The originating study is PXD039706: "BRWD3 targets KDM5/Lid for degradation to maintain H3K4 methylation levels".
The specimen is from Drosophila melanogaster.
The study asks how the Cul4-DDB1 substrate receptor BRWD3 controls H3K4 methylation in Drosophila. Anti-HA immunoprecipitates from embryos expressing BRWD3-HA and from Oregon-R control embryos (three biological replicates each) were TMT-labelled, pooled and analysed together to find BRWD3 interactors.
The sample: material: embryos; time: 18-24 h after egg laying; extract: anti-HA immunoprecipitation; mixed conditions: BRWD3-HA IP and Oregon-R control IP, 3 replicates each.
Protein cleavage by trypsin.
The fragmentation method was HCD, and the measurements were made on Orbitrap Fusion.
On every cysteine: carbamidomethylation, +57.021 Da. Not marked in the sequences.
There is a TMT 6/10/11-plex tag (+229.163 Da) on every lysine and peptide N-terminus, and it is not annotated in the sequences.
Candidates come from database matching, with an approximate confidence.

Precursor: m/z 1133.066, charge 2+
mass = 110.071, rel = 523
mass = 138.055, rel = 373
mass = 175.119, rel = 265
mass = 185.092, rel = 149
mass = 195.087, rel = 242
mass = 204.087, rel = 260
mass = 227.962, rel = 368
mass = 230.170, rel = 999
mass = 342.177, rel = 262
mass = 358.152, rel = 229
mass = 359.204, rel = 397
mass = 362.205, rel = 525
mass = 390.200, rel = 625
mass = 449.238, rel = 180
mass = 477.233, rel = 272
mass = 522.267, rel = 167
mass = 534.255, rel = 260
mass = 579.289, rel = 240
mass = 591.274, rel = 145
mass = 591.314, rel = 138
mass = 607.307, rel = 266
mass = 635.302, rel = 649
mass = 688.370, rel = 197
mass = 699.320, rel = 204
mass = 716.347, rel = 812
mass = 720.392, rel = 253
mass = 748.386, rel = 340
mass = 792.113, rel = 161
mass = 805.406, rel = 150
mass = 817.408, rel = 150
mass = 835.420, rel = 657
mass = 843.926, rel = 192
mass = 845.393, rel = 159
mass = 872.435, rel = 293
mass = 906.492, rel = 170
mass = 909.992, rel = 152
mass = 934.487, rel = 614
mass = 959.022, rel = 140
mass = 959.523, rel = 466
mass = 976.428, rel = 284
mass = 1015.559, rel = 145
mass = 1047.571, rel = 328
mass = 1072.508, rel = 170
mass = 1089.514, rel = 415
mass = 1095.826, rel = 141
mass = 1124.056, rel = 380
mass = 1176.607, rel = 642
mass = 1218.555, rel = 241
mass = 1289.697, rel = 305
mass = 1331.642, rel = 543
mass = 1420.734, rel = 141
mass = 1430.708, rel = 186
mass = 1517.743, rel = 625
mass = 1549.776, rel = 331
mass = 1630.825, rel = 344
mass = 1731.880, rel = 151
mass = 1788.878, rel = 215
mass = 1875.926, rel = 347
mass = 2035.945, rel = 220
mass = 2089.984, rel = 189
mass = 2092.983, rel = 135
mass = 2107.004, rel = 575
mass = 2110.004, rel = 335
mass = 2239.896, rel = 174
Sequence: CSGTISVLELMEHGYPSR [0.99]
Formula: C94[13C]4H158N25[15N]O31S2; Calculated mass: 2264.1132 Da; Backbone bonds with an ion: 16 of 17; Protein: Myosin heavy chain 95F (jar, Q01989); Residues: 686-703; Stretches of unproven order: P16-S17
Peaks accounted for:
mass = 110.071, rel = 523, annotation = imm H
mass = 138.055, rel = 373, annotation = ?
mass = 175.119, rel = 265, annotation = y1
mass = 185.092, rel = 149, annotation = internal-PS
mass = 195.087, rel = 242, annotation = internal-HG
mass = 204.087, rel = 260, annotation = ?
mass = 227.962, rel = 368, annotation = ?
mass = 230.170, rel = 999, annotation = cleaved tag
mass = 342.177, rel = 262, annotation = y3-NH3
mass = 358.152, rel = 229, annotation = internal-HGY
mass = 359.204, rel = 397, annotation = y3
mass = 362.205, rel = 525, annotation = a1
mass = 390.200, rel = 625, annotation = b1
mass = 449.238, rel = 180, annotation = a2
mass = 477.233, rel = 272, annotation = b2
mass = 522.267, rel = 167, annotation = y4
mass = 534.255, rel = 260, annotation = b3
mass = 579.289, rel = 240, annotation = y5
mass = 591.274, rel = 145, annotation = ?
mass = 591.314, rel = 138, annotation = ?
mass = 607.307, rel = 266, annotation = a4
mass = 635.302, rel = 649, annotation = b4
mass = 688.370, rel = 197, annotation = ?
mass = 699.320, rel = 204, annotation = y6-NH3
mass = 716.347, rel = 812, annotation = y6
mass = 720.392, rel = 253, annotation = a5
mass = 748.386, rel = 340, annotation = b5
mass = 792.113, rel = 161, annotation = ?
mass = 805.406, rel = 150, annotation = ?
mass = 817.408, rel = 150, annotation = b6-H2O
mass = 835.420, rel = 657, annotation = b6
mass = 843.926, rel = 192, annotation = b13++
mass = 845.393, rel = 159, annotation = y7
mass = 872.435, rel = 293, annotation = b14++
mass = 906.492, rel = 170, annotation = a7
mass = 909.992, rel = 152, annotation = ?
mass = 934.487, rel = 614, annotation = b7
mass = 959.022, rel = 140, annotation = ?
mass = 959.523, rel = 466, annotation = ?
mass = 976.428, rel = 284, annotation = y8
mass = 1015.559, rel = 145, annotation = ?
mass = 1047.571, rel = 328, annotation = b8
mass = 1072.508, rel = 170, annotation = ?
mass = 1089.514, rel = 415, annotation = y9
mass = 1095.826, rel = 141, annotation = ?
mass = 1124.056, rel = 380, annotation = precursor-H2O++
mass = 1176.607, rel = 642, annotation = b9
mass = 1218.555, rel = 241, annotation = y10
mass = 1289.697, rel = 305, annotation = b10
mass = 1331.642, rel = 543, annotation = y11
mass = 1420.734, rel = 141, annotation = b11
mass = 1430.708, rel = 186, annotation = y12
mass = 1517.743, rel = 625, annotation = y13
mass = 1549.776, rel = 331, annotation = b12
mass = 1630.825, rel = 344, annotation = y14
mass = 1731.880, rel = 151, annotation = y15
mass = 1788.878, rel = 215, annotation = ?
mass = 1875.926, rel = 347, annotation = y17
mass = 2035.945, rel = 220, annotation = ?
mass = 2089.984, rel = 189, annotation = ?
mass = 2092.983, rel = 135, annotation = ?
mass = 2107.004, rel = 575, annotation = ?
mass = 2110.004, rel = 335, annotation = ?
mass = 2239.896, rel = 174, annotation = ?